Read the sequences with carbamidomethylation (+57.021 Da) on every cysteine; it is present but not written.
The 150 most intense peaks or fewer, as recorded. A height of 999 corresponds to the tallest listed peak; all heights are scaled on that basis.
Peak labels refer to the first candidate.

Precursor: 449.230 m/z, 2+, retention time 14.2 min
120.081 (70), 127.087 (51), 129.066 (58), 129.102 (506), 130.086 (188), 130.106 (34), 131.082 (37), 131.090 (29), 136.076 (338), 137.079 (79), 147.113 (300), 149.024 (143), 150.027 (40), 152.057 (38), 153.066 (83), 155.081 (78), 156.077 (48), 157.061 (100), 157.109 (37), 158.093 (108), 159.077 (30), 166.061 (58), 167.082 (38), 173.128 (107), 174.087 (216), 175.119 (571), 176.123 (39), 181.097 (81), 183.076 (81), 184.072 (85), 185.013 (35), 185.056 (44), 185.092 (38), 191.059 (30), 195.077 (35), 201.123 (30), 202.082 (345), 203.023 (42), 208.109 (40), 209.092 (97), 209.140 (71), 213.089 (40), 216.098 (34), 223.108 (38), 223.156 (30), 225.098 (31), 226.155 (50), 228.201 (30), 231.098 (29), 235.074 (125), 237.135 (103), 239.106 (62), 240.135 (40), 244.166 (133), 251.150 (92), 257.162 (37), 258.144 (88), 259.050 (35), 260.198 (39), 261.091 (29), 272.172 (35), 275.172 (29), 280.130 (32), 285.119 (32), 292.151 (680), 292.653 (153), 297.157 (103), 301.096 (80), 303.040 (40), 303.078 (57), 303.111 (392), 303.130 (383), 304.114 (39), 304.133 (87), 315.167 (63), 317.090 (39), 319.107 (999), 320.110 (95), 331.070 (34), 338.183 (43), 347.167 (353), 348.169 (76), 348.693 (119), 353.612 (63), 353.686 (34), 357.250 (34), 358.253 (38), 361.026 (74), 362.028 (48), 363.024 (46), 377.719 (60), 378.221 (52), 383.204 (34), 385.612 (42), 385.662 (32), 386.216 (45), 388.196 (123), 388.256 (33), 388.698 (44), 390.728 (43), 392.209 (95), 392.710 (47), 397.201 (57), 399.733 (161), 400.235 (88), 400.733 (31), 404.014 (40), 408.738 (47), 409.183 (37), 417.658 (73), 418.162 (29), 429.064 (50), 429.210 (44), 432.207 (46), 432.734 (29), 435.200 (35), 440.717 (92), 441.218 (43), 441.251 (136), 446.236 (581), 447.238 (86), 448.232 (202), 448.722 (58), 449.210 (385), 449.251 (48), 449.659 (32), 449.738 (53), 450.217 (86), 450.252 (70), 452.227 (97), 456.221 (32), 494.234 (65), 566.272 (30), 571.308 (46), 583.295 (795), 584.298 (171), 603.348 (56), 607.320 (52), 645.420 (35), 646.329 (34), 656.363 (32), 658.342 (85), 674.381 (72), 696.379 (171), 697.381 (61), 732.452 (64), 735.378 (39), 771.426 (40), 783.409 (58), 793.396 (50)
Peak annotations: y1+ +R = 175.119, y3+ +GD = 347.167, y4+ +V = 446.236, y5+ +H = 583.295, y5++ = 292.151, y6+ +I = 696.379, y6++ = 348.693, y7+ +S = 783.409, y7++ = 392.209, b2+ +NS = 202.082, b3+ +I = 315.167, b4+ +H = 452.227, y1-H2O+ = 157.109, y1-NH3+ = 158.093, y4-NH3+ = 429.210, y5-NH3+ = 566.272, y7-H2O++ = 383.204, b2-H2O+ = 184.072, b2-NH3+ = 185.056, b3-H2O+ = 297.157, b4-NH3+ = 435.200, a2+ = 174.087, parent-NH3++ = 440.717, int(SIH) = 338.183, int(HVGD) = 409.183, y1+ M+1 = 176.123, y5++ M+1 = 292.653, y3+ M+1 = 348.169, y7++ M+1 = 392.710, parent-NH3++ M+1 = 441.218, y4+ M+1 = 447.238, y5+ M+1 = 584.298, y6+ M+1 = 697.381
Possible peptides:
- NSIHVGDR: 99%
Mods: none; Formula: C36H60N14O13; Intensity explained: 36%; Backbone bonds with an ion: 6 of 7; Protein's organism: Homo sapiens; Observed mass: 896.445 Da

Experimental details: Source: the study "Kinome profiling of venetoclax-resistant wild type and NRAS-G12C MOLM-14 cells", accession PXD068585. Sample origin: Homo sapiens. Digestion of the proteins employed trypsin. Instrument = Q Exactive HF; fragmentation = HCD.